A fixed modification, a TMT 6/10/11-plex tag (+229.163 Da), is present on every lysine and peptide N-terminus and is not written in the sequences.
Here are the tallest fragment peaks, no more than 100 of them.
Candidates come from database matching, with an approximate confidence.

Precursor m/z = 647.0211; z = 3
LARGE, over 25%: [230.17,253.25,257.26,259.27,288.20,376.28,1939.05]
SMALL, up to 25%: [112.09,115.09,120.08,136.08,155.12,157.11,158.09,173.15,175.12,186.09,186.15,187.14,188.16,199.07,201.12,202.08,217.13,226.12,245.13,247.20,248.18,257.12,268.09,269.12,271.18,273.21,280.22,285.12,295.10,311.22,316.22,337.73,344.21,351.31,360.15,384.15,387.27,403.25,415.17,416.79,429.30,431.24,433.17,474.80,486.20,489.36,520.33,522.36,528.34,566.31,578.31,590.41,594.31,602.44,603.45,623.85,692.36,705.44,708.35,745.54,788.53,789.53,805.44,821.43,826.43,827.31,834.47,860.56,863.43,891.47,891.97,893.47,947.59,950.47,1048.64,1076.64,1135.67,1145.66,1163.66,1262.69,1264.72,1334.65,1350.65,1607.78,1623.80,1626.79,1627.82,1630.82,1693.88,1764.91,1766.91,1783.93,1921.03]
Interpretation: KSVSSESEPFN[Deamidated]LR (confidence 0.98)
Formula: C79[13C]8H141N19[15N]2O28 | Theoretical neutral mass: 1938.0464 Da | Precursor error: -2.5 ppm | Backbone bonds with an ion: 8 of 12 | Measured neutral mass: 1938.041 Da | Order not fixed by the main ion series: K1-S2, E8-N11
Assignments: 288.20 is y2 | 1939.05 is precursor | 230.17 is tag ion | 175.12 is y1 | 1076.64 is b6 | 1163.66 is b7 | 860.56 is b4 | 1048.64 is a6 | 1145.66 is b7-H2O | 337.73 is b2 2+ | 947.59 is b5 | 1135.67 is a7 | 120.08 is immonium F | 158.09 is y1-NH3 | 271.18 is y2-NH3 | 112.09 is immonium R-NH3 | 387.27 is b3 2+ | 157.11 is y1-H2O | 863.43 is y7 | 826.43 is b11 2+

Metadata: Derived from Lathyrus oleraceus subsp. oleraceus. Experimental condition: material: seed protein isolate. The peptides result from digestion with trypsin. These spectra were measured on Q Exactive.